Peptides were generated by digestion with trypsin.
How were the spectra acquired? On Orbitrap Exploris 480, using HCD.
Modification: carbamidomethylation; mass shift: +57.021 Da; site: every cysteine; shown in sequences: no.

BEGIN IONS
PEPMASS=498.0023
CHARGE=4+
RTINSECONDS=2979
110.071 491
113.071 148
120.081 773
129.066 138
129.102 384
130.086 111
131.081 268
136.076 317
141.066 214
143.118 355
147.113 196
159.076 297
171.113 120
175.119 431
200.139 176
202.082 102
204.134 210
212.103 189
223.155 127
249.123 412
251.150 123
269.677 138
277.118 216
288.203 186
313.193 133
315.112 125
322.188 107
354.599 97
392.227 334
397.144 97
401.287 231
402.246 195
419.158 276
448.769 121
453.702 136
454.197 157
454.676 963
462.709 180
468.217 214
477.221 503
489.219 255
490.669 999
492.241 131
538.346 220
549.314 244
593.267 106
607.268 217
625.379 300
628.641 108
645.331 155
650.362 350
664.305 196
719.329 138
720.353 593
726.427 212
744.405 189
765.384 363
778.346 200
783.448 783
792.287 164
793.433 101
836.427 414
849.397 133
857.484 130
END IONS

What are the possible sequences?
#1 AGSRYENSNNLGTSHLLR 0.99

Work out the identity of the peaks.
110.07 (H immonium); 129.07 (b_2); 136.08 (Y immonium); 175.12 (y_1); 269.68 (y_4^2); 288.20 (y_2); 313.19 (y_5^2); 392.23 (y_7^2); 401.29 (y_3); 448.77 (y_8^2); 538.35 (y_4); 625.38 (y_5); 664.31 (b_6); 726.43 (y_6); 778.35 (b_7); 783.45 (y_7)

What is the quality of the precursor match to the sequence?
Theoretical m/z = 498.0029, thus error = -1.2 ppm.